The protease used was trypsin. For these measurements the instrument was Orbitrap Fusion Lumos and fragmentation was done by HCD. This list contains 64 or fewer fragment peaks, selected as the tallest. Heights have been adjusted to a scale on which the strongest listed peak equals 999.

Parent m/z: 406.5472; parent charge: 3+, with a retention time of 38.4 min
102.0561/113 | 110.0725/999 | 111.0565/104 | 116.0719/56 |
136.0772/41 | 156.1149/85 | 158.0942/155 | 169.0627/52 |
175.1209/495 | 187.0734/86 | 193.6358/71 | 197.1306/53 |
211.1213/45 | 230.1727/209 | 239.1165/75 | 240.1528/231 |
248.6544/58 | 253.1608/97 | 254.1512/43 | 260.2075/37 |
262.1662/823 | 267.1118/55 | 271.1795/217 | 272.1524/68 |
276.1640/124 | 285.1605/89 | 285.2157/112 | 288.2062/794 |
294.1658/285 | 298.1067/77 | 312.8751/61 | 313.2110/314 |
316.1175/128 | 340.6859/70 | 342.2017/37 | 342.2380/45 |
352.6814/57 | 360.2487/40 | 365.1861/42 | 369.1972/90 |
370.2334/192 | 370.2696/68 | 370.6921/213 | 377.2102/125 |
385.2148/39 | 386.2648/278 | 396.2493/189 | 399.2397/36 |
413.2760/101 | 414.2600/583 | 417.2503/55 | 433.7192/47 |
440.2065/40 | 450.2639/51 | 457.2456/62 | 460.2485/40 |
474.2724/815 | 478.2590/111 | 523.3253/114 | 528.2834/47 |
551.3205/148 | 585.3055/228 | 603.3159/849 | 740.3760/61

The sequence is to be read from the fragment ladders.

Precursor at m/z 406.5472 and 3+, hence neutral mass 1216.620 Da.

y fragments, read from the C-terminus, starting with one water and one proton (19.018):
y1 175.1209: +156.1031 = R
y2 288.2062: +113.0853 = L/I
y3 417.2503: +129.0441 = E
y4 474.2724: +57.0221 = G
y5 603.3159: +129.0435 = E
y6 740.3760: +137.0601 = H
Remaining mass between the last y ion and MH+: 477.25 = maybe M(+15.99) + T, after taking off the terminal +229.16; order not shown

b-ion series, N-terminus onward, starting at 1.007 (a proton):
b1 377.2102: +376.2029 = M(+15.99) with the terminal +229.16
b2 478.2590: +101.0488 = T

Record: peptide (tmt)-M(ox)THEGEIR, matched; mass 1216.607 Da, calculated. Telling L from I takes more than these masses.

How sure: very high, 99%
Peak assignments: immonium E (102.0561), immonium H (110.0725), y1-NH3+ (158.0942), int. EG-H2O (169.0627), y1+ (175.1209), int. EG (187.0734), int. TH-CO (211.1213), tag ion (230.1727), int. TH (239.1165), int. HE (267.1118), y2-NH3+ (271.1795), y2+ (288.2062), int. EGE-H2O (298.1067), int. EGE (316.1175), y6++ (370.6921), b1+ (377.2102), precursor-CH4SO+++ (385.2148), y3-H2O+ (399.2397), b2-CH4SO+ (414.2600), y3+ (417.2503), a2+ (450.2639), y4-NH3+ (457.2456), b2-H2O+ (460.2485), y4+ (474.2724), b2+ (478.2590), b3-CH4SO+ (551.3205), y5-H2O+ (585.3055), y5+ (603.3159), y6+ (740.3760)